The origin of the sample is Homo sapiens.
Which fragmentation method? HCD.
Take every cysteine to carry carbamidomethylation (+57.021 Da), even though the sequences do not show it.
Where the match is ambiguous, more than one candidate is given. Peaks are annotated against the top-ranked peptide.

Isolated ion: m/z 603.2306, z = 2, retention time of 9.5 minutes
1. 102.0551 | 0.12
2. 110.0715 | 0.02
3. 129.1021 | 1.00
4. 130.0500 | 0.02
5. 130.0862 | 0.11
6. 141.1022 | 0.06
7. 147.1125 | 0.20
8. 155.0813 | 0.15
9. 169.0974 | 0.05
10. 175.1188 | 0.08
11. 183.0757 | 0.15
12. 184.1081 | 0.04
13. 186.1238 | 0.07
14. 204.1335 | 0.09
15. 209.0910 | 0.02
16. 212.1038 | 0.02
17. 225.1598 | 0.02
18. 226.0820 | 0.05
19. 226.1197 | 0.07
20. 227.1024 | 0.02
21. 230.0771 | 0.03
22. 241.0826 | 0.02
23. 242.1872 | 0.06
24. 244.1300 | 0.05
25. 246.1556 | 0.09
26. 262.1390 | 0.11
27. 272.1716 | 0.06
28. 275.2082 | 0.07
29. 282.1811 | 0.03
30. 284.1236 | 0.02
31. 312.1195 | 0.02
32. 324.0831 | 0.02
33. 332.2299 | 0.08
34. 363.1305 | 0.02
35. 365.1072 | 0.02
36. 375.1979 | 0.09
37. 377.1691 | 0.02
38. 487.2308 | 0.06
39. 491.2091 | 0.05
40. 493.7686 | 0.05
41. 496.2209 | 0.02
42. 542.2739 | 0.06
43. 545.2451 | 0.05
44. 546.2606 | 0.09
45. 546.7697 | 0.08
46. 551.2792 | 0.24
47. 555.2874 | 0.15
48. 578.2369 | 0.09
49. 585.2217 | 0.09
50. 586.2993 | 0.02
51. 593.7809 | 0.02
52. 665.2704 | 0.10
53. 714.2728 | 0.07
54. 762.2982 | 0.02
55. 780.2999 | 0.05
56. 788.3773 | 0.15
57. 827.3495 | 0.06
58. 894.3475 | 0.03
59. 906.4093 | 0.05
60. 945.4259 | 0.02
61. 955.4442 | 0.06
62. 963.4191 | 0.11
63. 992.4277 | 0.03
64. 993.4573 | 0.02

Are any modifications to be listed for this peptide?
Yes. Modification(s): cyclisation to pyroglutamate on the N-terminus.

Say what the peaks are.
147.11 y1; 262.14 y2; 377.17 y3; 491.21 y4; 578.24 y5; 665.27 y6; 780.30 y7; 894.35 y8; 183.08 b2; 312.12 b3; 129.10 y1-H2O; 130.09 y1-NH3; 244.13 y2-H2O; 762.30 y7-H2O; 155.08 a2; 284.12 a3; 102.06 immonium E

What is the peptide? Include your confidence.
1) [Gln->pyro-Glu]-QAENDSSNDDK | 99%

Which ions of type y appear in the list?
y1, y2, y3, y4, y5, y6, y7 and y8.

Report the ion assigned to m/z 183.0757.
For m/z 183.0757, the assignment is b2: the first 2 residues (QA), charge 1+.

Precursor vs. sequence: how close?
We calculate m/z 603.2313, so the error is -1.1 ppm.